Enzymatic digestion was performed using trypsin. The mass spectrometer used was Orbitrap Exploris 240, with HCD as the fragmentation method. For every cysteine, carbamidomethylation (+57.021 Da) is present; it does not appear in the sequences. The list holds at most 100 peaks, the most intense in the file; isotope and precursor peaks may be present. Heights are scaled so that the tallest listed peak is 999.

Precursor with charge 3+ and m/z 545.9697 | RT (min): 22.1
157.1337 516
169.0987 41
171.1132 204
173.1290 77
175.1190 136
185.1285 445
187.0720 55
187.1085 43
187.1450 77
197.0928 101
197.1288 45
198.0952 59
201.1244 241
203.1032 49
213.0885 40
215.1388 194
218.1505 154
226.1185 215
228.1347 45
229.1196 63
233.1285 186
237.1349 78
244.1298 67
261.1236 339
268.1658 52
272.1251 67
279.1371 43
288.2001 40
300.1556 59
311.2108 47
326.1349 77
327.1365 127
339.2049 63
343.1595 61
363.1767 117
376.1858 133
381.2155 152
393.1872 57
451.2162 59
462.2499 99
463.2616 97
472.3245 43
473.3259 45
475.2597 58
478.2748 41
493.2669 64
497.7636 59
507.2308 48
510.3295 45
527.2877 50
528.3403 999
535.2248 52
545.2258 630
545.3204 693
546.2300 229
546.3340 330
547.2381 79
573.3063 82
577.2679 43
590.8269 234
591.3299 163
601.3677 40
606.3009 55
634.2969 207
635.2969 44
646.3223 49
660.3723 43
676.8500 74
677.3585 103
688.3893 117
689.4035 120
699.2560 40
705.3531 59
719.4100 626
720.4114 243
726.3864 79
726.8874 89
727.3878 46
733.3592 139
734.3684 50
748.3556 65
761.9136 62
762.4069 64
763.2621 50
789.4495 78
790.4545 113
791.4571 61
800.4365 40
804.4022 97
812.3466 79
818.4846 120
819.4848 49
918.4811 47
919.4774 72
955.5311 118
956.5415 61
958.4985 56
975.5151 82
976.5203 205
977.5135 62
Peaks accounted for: 218.1505 is y2 +AK; 381.2155 is y3 +Y; 719.4100 is y7; 818.4846 is y8 +V; 955.5311 is y9 +H; 478.2748 is y9++; 590.8269 is y11++ +PQ; 676.8500 is y13++ +GD; 726.3864 is y14++ +V; 761.9136 is y15++ +A; 185.1285 is b2 +LA; 201.1244 is y2-NH3; 157.1337 is a2; 226.1185 is int. PAG; 228.1347 is int. AVG; 268.1658 is int. VPA; 272.1251 is int. VGD; 339.2049 is int. PAGI; 343.1595 is int. AVGD; 363.1767 is int. PQH; 462.2499 is int. PQHV; 573.3063 is int. PAGIYA; 591.3299 is y11++ M+1; 720.4114 is y7 M+1; 726.8874 is y14++ M+1; 727.3878 is y14++ M+2; 819.4848 is y8 M+1; 956.5415 is y9 M+1
Hits:
1) LAVGDPQHVPAGIYAK (prob. 0.99)
Modifications: none
Chemical formula: C75H118N20O21
Theoretical neutral mass: 1634.8780 Da
Error: +5.6 ppm
Matched intensity: 34%
Residues whose order the peaks leave open: G4-D5, P6-Q7, P10-I13, A15-K16
Likely co-fragmented peptide: LGETSEAILR, charge 2, m/z 544.80; its peaks: 171.1132 is b2; 175.1190 is y1; 300.1556 is b3; 472.3245 is y4; 601.3677 is y5; 789.4495 is y7; 975.5151 is y9